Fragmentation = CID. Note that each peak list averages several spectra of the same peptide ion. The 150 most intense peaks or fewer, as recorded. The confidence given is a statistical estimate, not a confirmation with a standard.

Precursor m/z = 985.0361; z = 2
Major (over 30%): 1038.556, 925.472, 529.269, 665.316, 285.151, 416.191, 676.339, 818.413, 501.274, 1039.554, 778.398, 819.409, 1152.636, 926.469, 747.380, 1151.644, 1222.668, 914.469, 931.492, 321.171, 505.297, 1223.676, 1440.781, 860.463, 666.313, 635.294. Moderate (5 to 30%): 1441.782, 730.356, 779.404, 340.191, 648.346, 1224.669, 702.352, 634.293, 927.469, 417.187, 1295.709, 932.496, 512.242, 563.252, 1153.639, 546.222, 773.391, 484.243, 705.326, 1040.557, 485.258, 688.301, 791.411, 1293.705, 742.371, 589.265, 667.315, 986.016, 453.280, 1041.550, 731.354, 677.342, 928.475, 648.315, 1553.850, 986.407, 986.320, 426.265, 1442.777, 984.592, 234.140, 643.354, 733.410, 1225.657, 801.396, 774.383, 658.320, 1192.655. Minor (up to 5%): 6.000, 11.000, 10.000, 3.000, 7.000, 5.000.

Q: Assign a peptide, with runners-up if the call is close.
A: GINMLFAAILFIC[+57.0215]ALSSK
Confidence in the match: very strong

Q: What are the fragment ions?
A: [(1038.556, "y9"), (925.472, "y8"), (529.269, "b5"), (665.316, "y6"), (285.151, "b3"), (416.191, "b4"), (676.339, "b6"), (818.413, "b8"), (501.274, "a5"), (1039.554, "y9 isotope"), (778.398, "y7"), (819.409, "b8 isotope"), (1152.636, "y10 isotope"), (926.469, "y8 isotope"), (747.380, "b7"), (1151.644, "y10"), (1222.668, "y11"), (914.469, "b9-NH3"), (931.492, "b9"), (321.171, "y3"), (505.297, "y5"), (1223.676, "y11 isotope"), (1440.781, "y13"), (666.313, "y6 isotope"), (1441.782, "y13 isotope"), (730.356, "b7-NH3"), (779.404, "y7 isotope"), (648.346, "a6"), (1224.669, "y11 2nd isotope"), (927.469, "y8 2nd isotope"), (417.187, "b4 isotope"), (932.496, "b9 isotope"), (512.242, "b5-NH3"), (1153.639, "y10 2nd isotope"), (1040.557, "y9 2nd isotope"), (1293.705, "y12"), (667.315, "y6 2nd isotope"), (1041.550, "y9 3rd isotope"), (731.354, "b7-NH3 isotope"), (677.342, "b6 isotope"), (928.475, "y8 3rd isotope"), (1553.850, "y14"), (1442.777, "y13 2nd isotope"), (234.140, "y2"), (1225.657, "y11 3rd isotope"), (801.396, "b8-NH3"), (658.320, "b6-H2O")]

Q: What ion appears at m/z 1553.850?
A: The peak at m/z 1553.850 is the ion y14, which here means the last 14 residues (LFAAILFICALSSK), charge 1+.

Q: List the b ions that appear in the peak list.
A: b3, b4, b5, b6, b7, b8 and b9.